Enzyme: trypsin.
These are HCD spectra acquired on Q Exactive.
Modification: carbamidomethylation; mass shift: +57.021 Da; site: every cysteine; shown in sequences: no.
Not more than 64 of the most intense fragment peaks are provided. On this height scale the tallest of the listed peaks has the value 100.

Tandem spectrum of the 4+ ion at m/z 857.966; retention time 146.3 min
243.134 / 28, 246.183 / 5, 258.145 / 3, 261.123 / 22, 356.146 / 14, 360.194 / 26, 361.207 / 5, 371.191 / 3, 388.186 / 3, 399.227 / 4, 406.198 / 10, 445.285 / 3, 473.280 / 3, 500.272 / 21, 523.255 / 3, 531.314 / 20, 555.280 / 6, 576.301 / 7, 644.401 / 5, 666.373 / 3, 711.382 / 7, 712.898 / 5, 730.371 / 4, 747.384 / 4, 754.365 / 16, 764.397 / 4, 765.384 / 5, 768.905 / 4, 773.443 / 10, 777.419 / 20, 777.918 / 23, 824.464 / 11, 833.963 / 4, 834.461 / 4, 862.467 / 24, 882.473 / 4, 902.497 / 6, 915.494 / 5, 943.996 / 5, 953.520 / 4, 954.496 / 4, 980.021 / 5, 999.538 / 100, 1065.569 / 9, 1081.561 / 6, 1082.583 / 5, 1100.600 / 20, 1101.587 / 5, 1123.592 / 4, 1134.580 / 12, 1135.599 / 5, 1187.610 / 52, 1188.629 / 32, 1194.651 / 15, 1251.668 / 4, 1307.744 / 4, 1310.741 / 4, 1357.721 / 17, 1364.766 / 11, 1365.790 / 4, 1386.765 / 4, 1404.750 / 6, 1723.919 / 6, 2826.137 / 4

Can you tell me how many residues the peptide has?
Residues: 30.

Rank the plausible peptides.
EIYPYVIQELRPTLNELGISTPEELGLDKV
ID confidence: confident, 99%
Runners-up: none in contention

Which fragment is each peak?
243.134 -> b(2), 246.183 -> y(2), 258.145 -> GIS internal, 261.123 -> YP internal, 356.146 -> PEE internal, 360.194 -> PYV internal, 361.207 -> y(3), 371.191 -> IQE internal, 388.186 -> b(3)-H2O, 399.227 -> ISTP internal, 406.198 -> b(3), 473.280 -> PYVI internal, 500.272 -> y(9)^2, 523.255 -> YPYV internal, 531.314 -> y(5), 555.280 -> PTLNE internal, 644.401 -> y(6), 765.384 -> b(6), 773.443 -> y(7), 915.494 -> b(15)^2, 980.021 -> b(16)^2, 999.538 -> y(9), 1082.583 -> y(10)-H2O, 1187.610 -> y(11), 1357.721 -> y(13), 1404.750 -> b(11)

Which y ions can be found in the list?
y2, y3, y5, y6, y7, y9, y11 and y13.

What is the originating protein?
Cytochrome c oxidase subunit 5A, mitochondrial (Cox5a, P12787), residues 117 to 146.